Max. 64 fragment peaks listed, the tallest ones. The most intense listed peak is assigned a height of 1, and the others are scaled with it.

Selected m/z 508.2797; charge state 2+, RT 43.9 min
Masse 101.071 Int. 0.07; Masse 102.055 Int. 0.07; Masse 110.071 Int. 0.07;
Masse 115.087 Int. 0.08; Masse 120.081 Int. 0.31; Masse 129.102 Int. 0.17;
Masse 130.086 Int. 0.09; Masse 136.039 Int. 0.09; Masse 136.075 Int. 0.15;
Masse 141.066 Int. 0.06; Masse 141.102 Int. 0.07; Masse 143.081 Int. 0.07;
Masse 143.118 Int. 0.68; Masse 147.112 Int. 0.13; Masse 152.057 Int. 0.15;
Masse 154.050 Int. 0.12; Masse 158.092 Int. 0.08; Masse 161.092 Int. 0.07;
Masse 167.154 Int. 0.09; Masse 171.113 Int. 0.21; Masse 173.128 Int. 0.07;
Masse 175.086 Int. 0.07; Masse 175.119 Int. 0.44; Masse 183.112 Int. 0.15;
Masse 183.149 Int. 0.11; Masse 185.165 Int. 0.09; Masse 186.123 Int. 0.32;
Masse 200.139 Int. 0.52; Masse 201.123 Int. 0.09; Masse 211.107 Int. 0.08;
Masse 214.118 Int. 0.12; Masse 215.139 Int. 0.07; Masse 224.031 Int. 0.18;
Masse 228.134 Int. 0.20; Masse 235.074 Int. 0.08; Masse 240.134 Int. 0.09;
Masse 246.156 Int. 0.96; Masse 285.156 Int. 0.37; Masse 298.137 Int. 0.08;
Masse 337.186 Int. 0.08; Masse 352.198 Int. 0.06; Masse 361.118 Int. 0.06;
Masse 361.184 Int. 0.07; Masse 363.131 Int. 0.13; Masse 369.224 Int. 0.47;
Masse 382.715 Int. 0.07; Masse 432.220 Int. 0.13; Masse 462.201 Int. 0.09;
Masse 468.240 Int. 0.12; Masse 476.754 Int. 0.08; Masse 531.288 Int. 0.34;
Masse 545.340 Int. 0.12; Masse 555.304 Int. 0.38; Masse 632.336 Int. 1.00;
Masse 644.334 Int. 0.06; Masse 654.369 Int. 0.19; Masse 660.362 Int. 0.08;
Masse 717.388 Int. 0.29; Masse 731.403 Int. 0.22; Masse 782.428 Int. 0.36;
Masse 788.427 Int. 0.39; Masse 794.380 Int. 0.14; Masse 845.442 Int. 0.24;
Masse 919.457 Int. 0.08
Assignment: GLNVTVADAR (confidence 99%)
Formula: C42H74N14O15 | Theoretical neutral mass: 1014.5458 Da | Backbone bonds with an ion: 8 of 9 | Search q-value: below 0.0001 | Measured neutral mass: 1014.545 Da
Fragment annotation: 143.118: a2, 158.092: y1-NH3, 171.113: b2, 175.119: y1, 246.156: y2, 285.156: b3, 361.184: y3, 432.220: y4, 468.240: b5-NH3, 531.288: y5, 632.336: y6, 731.403: y7, 845.442: y8

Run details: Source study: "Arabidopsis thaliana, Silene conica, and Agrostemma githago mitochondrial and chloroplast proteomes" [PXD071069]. Experimental condition: organism: Arabidopsis thaliana; strain: Col-0; material: purified chloroplasts from rosette leaves; time: about 9 weeks after sowing; medium: potting mix, short day (10 h light); extract: PreOmics iST lysis, S-trap tryptic digest. The digest was prepared with trypsin. Fragment spectra were generated by HCD and measured on Q Exactive HF.